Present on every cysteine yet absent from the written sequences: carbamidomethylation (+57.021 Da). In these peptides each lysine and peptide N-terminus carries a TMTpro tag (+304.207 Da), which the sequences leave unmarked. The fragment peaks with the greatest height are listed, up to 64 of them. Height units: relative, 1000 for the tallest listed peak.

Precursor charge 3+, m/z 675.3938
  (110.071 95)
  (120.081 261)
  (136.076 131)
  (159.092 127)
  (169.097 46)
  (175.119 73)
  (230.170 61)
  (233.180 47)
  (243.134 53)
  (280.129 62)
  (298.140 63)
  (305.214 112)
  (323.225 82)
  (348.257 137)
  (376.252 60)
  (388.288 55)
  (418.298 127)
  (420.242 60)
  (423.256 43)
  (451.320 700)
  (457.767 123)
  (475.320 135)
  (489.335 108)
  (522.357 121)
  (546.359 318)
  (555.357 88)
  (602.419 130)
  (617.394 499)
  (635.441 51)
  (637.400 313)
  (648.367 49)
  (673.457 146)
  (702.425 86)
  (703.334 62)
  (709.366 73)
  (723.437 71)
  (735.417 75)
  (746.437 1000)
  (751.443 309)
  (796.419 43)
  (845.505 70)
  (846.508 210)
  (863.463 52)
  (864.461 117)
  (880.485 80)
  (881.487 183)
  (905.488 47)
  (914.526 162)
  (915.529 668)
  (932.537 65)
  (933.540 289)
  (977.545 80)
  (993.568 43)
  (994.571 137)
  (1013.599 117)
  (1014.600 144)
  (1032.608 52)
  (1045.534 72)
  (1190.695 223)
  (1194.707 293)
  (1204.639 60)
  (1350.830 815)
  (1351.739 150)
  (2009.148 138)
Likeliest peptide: AVAAEVSVLENWK
Chance of being right: 99%
Other candidates: nothing close
PTMs: only the fixed ones
Formula: C80[13C]14H152N18[15N]4O26
Error: -0.2 ppm
Share of listed intensity explained: 43%
Bonds covered: 12 of 12
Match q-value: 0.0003
Source protein: E3 ubiquitin-protein ligase TTC3 (Ttc3, D3ZSP7)
Taxon: Rattus norvegicus
Observed mass: 2023.160 Da
Order not fixed by the main ion series: none
Marked peaks:
mz,ion
451.320,y(1)
637.400,y(2)
751.443,y(3)
880.485,y(4)
993.568,y(5)
376.252,b(1)
475.320,b(2)
546.359,b(3)
617.394,b(4)
746.437,b(5)
845.505,b(6)
932.537,b(7)
863.463,y(4)-NH3
914.526,b(7)-H2O
1013.599,b(8)-H2O
348.257,a(1)
243.134,internal LE
159.092,imm(W)
305.214,intact tag
1014.600,b(8)-H2O 13C

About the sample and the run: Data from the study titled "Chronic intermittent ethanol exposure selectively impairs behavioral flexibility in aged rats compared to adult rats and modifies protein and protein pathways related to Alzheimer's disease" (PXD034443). Material from Rattus norvegicus was analysed. Conditions of this sample: material: hippocampus; time: aged (70 weeks old at start); tmt mix: ethanol gavage and water gavage rats; fraction: 17. Cleaved with trypsin. Note that the instrument was Q Exactive HF.